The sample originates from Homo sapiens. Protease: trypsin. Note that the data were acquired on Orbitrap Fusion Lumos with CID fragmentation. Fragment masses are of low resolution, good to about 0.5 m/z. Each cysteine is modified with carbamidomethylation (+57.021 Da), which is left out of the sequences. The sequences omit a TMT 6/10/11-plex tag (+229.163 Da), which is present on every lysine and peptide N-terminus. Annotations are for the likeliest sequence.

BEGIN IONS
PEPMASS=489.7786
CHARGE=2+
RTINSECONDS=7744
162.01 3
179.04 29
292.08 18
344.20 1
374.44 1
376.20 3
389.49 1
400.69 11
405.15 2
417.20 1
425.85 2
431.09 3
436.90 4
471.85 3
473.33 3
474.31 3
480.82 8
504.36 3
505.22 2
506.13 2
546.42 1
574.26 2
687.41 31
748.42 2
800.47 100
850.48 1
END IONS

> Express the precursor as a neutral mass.
Subtract 1.00728 from the m/z and multiply the result by 2: 977.543 Da.

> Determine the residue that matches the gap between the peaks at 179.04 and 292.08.
The spacing of 113.04 matches leucine or isoleucine (L/I), whose residue mass is 113.08.

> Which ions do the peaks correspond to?
mz,ion
179.04,y1 +C
292.08,y2 +L
405.15,y3 +L
574.26,b4
687.41,b5 +L
800.47,b6 +L
162.01,y1-NH3
480.82,p-H2O²⁺

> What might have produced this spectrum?
1) GLSSLLC | 95%

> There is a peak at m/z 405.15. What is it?
Peak at m/z 405.15, assigned y3: the last 3 residues (LLC), charge 1+.

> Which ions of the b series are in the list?
b4, b5 and b6.